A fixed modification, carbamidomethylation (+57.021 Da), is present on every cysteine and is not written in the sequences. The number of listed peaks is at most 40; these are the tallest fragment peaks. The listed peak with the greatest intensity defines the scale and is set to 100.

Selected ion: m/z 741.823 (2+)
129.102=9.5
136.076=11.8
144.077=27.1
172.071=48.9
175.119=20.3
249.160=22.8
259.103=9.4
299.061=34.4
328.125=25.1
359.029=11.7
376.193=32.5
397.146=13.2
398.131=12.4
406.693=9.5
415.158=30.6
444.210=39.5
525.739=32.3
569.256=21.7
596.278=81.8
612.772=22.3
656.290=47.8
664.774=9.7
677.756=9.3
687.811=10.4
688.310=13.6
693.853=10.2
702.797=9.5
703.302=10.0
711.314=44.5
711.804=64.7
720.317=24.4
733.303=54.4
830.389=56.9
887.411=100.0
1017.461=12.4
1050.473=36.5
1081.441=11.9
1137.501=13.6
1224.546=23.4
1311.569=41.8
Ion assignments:
175.119: y1 +R
376.193: y4 +GSG
596.278: y6 +GY
830.389: y8 +PH
887.411: y9 +G
444.210: y9++
1050.473: y10 +Y
525.739: y10++
1137.501: y11 +S
569.256: y11++
1224.546: y12 +S
612.772: y12++
1311.569: y13 +S
656.290: y13++
172.071: b1 +[+43.0058]-Q
259.103: b2 +S
406.693: y8-H2O++
328.125: b3-H2O
415.158: b4-H2O
144.077: a1
733.303: precursor-NH3++
136.076: imm Y
Best hit: [+43.0058]-QSSSYGPHGYGSGR (prob. 0.85)
Modified residues: carbamylation on the N-terminus
Formula: C61H87N21O23
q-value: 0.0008
Observed mass: 1481.631 Da
Order not fixed by the main ion series: P7-H8, G9-Y10, G11-G13

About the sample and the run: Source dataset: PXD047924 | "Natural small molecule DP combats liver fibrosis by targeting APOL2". Species of origin: Homo sapiens. Sample details: strain: LX-2; material: hepatic stellate cells (live-cell labeling); comparison: 10 µM DP-PT probe versus no-probe control. Cleavage enzyme: trypsin. Acquisition details: instrument Q Exactive, fragmentation HCD.